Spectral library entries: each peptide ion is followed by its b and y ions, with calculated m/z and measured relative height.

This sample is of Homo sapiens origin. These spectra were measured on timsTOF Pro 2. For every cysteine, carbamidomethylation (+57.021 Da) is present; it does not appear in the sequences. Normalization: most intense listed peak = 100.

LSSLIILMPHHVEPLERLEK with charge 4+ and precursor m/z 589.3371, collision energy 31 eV
742.404 <100> y12^2
1112.631 <81> y9
556.819 <73> y9^2
1013.563 <73> y8
784.437 <66> b14^2
627.408 <53> b6
1034.093 <51> y17^2
1249.690 <51> y10
625.349 <49> y10^2
864.467 <48> y14^2
442.764 <42> y7^2
807.925 <41> y13^2
693.878 <37> y11^2
735.911 <37> b13^2
884.520 <32> y7
921.009 <16> y15^2
514.324 <15> b5
674.383 <15> y5

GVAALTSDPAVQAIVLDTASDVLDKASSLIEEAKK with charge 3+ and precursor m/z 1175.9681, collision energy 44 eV
513.303 <100> b6
1406.271 <88> y27^2
1557.824 <67> y30^2
1067.068 <65> y20^2
1208.663 <54> y23^2
1507.301 <54> y29^2
412.255 <49> b5
1463.785 <46> y28^2
600.335 <44> b7
982.520 <44> b11
715.362 <40> b8

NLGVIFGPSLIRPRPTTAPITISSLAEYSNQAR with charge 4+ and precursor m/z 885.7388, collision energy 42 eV
938.433 <100> y8
285.156 <60> b3
738.353 <58> y6
1101.641 <57> b21^2
575.290 <55> y5
946.049 <54> b18^2
1245.216 <48> b24^2
384.224 <47> b4
867.396 <39> y7
1301.758 <38> b25^2
644.377 <26> b6
885.483 <26> b9
1201.700 <26> b23^2
1158.184 <25> b22^2
488.258 <25> y4
1225.581 <24> y11
497.308 <23> b5
1401.797 <22> b27^2
1051.118 <21> b20^2
374.215 <20> y3
1138.549 <12> y10
1137.098 <11> y21^2
1051.517 <10> y9

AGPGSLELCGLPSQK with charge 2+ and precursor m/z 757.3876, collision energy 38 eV
459.256 <100> y4
1031.519 <54> y9
629.362 <42> y6
572.340 <41> y5
1055.519 <39> b11
1385.709 <39> y13
1239.604 <38> b13
1288.657 <38> y12
362.203 <37> y3
612.299 <22> b7
789.392 <20> y7
1442.731 <20> y14
1144.603 <17> y10
1367.662 <17> b14
483.256 <10> b6
370.172 <9> b5
902.476 <9> y8

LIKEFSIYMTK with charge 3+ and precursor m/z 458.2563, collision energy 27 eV
631.381 <100> b5
248.160 <90> y2
542.264 <69> y4
630.339 <64> y10^2
484.313 <49> b4
655.348 <42> y5
718.413 <30> b6
379.201 <21> y3

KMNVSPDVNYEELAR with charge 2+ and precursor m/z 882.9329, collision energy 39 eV
1292.612 <100> y11
473.254 <91> b4
1406.626 <85> b12
617.325 <83> y5
560.286 <59> b5
1590.747 <57> b14
1205.580 <54> y10

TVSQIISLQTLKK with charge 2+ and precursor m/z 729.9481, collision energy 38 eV
930.598 <100> y8
529.298 <57> b5
817.514 <38> y7
489.340 <37> y4
201.123 <36> b2
275.208 <34> y2
416.214 <29> b4
1258.773 <28> y11
388.292 <22> y3
1171.741 <19> y10
730.482 <18> y6
617.398 <18> y5
1043.682 <18> y9
729.414 <9> b7
288.155 <4> b3
642.382 <4> b6

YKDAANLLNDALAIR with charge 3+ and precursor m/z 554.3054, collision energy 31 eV
772.431 <100> y7
543.361 <66> y5
776.394 <53> b7
549.267 <37> b5
663.310 <30> b6
658.388 <28> y6
359.240 <24> y3
885.515 <22> y8
407.193 <19> b3
472.324 <10> y4

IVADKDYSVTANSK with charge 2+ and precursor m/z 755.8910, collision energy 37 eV
984.463 <100> y9
706.373 <80> y7
1298.622 <80> y12
419.225 <78> y4
527.319 <75> b5
399.224 <63> b4
348.188 <54> y3
520.273 <38> y5
1227.585 <34> y11
892.441 <32> b8
869.436 <31> y8
991.509 <18> b9
805.409 <17> b7
1112.558 <17> y10
1163.594 <17> b11
642.346 <15> b6